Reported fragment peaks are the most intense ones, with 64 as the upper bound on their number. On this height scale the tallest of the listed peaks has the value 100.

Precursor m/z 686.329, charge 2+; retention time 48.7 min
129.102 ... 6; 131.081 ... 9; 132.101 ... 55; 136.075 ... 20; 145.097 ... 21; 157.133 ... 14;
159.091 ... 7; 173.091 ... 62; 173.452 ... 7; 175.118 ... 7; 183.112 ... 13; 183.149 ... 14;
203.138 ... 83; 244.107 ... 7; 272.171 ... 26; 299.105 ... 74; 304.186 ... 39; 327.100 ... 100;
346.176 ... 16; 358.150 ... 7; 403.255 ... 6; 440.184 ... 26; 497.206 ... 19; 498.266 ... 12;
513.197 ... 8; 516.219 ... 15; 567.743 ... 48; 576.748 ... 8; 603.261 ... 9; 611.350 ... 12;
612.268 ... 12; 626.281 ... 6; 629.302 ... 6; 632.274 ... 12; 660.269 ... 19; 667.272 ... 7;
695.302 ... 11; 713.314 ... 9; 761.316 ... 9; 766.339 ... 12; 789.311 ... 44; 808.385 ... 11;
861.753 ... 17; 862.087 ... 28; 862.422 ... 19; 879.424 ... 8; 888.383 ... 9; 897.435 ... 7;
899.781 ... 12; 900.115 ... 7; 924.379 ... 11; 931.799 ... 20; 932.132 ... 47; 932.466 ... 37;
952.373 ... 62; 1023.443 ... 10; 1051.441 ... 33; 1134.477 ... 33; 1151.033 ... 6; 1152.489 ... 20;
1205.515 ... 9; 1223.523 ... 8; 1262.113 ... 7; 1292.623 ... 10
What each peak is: immonium Y at 136.075, b5-H2O at 695.302, b5 at 713.314, b6-H2O at 766.339, b7-H2O at 879.424, b7 at 897.435
Call: YYEKEALLMDP
Estimated probability: 0.55
Measured neutral mass: 1370.643 Da

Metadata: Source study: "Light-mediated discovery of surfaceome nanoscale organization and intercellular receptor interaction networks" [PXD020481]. Experimental condition: organism: Homo sapiens; material: purified holo-transferrin coupled to thiorhodamine singlet oxygen generator; biocytin-hydrazide: none; method: nanoLC reversed phase C18, Orbitrap Fusion Lumos, data-dependent acquisition. The digestion used trypsin. Fragmentation was carried out by HCD.